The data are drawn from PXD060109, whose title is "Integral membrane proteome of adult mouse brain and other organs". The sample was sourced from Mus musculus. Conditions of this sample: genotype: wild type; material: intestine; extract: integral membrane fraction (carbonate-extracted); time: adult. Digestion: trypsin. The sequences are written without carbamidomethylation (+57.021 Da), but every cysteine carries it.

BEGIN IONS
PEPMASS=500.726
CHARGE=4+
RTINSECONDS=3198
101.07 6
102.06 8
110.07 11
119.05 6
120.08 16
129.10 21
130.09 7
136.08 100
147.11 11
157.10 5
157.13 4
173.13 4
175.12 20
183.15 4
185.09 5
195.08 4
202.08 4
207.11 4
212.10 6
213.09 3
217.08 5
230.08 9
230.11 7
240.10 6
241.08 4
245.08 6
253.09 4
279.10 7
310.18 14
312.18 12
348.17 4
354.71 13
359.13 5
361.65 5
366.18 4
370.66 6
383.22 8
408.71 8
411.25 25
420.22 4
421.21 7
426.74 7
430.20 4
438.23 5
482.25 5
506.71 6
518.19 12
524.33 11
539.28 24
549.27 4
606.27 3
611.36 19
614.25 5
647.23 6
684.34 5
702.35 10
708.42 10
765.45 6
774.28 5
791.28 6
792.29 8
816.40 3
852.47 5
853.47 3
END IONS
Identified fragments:
ion	m/z
imm Q	101.07
imm E	102.06
imm H	110.07
y1-H2O	129.10
y1-NH3	130.09
imm Y	136.08
y1	147.11
a2	202.08
b2	230.08
y2	310.18
internal-HLD	366.18
y3-H2O	420.22
y3-NH3	421.21
y3	438.23
b8^2+	506.71
y4	539.28
b11^2+	614.25
y5-H2O	684.34
y5	702.35
Assignment: NDEKCHLDASGAYTQYK
Confidence in the match: 99%
Modified residues: only the fixed ones | Elemental formula: C84H126N24O31S | Calculated monoisotopic mass: 1998.8742 Da | Matched intensity: 44% | Bond coverage: 8 of 16 | Source protein: Integrin beta-4 (Itgb4, A2A863) | Organism: Mus musculus | Order not shown by the fragments: N1-D2, E3-D8, A9-G11